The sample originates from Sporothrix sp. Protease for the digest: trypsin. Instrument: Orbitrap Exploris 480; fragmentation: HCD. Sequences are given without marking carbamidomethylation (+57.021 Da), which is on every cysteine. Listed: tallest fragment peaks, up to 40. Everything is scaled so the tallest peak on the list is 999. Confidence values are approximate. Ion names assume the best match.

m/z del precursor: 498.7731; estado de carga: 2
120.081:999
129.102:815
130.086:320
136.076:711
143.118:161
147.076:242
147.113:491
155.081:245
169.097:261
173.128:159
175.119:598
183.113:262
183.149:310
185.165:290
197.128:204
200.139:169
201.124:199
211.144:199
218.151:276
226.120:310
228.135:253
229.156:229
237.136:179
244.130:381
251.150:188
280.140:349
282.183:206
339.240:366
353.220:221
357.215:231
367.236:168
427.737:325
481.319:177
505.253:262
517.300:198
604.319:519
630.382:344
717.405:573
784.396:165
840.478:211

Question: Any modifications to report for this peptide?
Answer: Yes. Present: carbamylation on the N-terminus.

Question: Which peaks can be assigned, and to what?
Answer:
| m/z | ion |
|---|---|
| 175.119 | y1 +R |
| 505.253 | y4 +GSW |
| 604.319 | y5 +V |
| 717.405 | y6 +L |
| 427.737 | y7++ +H |
| 280.140 | b2 +[Carbamyl]-VH |
| 226.120 | internal-VGS-H2O |
| 244.130 | internal-VGS |
| 357.215 | internal-LVGS |

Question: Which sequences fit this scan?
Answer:
- [Carbamyl]-VHLVGSWR	high, 85%

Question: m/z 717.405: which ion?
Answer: The peak at m/z 717.405 is y6: the last 6 residues (LVGSWR), charge 1+.

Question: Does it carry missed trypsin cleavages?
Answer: Missed cleavages: none.

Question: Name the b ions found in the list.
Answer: b2.

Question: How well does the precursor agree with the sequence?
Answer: The m/z should be 498.7723 in theory, so the error is +1.6 ppm.